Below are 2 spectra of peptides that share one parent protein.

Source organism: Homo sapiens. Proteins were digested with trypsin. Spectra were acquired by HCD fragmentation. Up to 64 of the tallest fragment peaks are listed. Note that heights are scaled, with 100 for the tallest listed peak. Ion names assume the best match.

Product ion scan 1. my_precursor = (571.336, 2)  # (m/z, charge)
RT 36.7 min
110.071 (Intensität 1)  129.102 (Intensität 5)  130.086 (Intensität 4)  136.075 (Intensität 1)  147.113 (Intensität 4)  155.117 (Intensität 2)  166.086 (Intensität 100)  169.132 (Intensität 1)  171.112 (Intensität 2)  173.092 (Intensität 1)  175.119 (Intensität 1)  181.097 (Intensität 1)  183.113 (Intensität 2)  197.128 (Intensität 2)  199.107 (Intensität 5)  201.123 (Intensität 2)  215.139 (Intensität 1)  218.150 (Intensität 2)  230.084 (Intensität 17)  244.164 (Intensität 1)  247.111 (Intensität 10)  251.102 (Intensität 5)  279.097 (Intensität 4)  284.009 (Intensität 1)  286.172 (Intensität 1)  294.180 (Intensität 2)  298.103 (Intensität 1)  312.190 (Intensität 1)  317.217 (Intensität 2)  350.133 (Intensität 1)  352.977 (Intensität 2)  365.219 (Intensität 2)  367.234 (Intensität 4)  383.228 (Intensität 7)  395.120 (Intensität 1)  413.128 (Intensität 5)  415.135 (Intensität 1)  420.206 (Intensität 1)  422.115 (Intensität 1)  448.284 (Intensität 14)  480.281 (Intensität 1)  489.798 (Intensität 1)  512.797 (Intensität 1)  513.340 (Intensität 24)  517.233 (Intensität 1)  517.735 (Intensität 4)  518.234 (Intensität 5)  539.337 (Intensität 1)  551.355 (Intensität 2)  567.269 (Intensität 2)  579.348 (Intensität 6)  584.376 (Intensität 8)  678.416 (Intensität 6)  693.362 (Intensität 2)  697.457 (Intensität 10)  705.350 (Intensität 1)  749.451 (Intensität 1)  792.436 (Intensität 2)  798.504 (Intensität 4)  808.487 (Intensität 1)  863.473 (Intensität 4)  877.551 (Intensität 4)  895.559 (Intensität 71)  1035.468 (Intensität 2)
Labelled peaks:
y1 +K	147.11
y2 +A	218.15
y3 +V	317.22
y5 +PV	513.34
y6 +A	584.38
y7 +L	697.46
y8 +T	798.50
y9 +P	895.56
y9^2	448.28
b2 +VM[Oxidation]	247.11
y1-H2O	129.10
y1-NH3	130.09
y2-NH3	201.12
y9-H2O	877.55
y10-H2O^2	512.80
b2-CH4SO	183.11
precursor-CH4SO^2	539.34
internal PV-CO	169.13
internal VA	171.11
internal PT-H2O	181.10
internal PV	197.13
internal PT	199.11
internal TL	215.14
internal PTL-H2O	294.18
internal PTL	312.19
internal APVV	367.23
internal PTLA	383.23
internal PTLAP	480.28
internal PTLAPV	579.35
Plausible peptides: {"VM[Oxidation]PTLAPVVAK": "99%"}

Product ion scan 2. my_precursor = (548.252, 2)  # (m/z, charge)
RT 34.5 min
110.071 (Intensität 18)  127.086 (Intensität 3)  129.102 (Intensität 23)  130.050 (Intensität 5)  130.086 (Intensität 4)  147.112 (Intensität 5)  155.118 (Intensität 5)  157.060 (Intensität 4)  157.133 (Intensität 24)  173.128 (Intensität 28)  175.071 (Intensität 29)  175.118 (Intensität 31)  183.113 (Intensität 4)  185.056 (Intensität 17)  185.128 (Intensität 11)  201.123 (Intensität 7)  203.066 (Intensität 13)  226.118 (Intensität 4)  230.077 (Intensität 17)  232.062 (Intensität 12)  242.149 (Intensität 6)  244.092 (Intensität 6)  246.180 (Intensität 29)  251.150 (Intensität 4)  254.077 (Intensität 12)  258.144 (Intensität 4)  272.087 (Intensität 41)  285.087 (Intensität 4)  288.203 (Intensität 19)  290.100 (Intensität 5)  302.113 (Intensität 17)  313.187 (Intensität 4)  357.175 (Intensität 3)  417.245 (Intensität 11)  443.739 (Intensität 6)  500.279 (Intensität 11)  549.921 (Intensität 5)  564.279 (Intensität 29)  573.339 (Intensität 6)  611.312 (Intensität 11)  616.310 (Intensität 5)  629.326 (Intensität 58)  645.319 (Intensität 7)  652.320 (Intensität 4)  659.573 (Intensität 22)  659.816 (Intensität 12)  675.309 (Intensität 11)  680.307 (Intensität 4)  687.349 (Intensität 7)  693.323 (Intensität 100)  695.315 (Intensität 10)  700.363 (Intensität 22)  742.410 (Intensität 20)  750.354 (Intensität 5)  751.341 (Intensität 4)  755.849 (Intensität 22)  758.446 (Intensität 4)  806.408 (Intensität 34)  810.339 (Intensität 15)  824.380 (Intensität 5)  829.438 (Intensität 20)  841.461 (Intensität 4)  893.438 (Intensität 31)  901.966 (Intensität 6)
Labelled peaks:
y1 +R	175.12
y2 +L	288.20
y3 +E	417.25
y4 +M[Oxidation]	564.28
y5 +E	693.32
y6 +I	806.41
y7 +S	893.44
b2 +DS	203.07
b3 +S	290.10
y4-CH4SO	500.28
y5-CH4SO	629.33
y5-H2O	675.31
y6-CH4SO	742.41
y7-CH4SO	829.44
b2-H2O	185.06
b3-H2O	272.09
a2	175.07
internal SI-CO	173.13
internal SI-H2O	183.11
internal SI	201.12
Plausible peptides: {"DSSIEM[Oxidation]ELR": "99%"}

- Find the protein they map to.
  MAX gene-associated protein (MGA, Q8IWI9).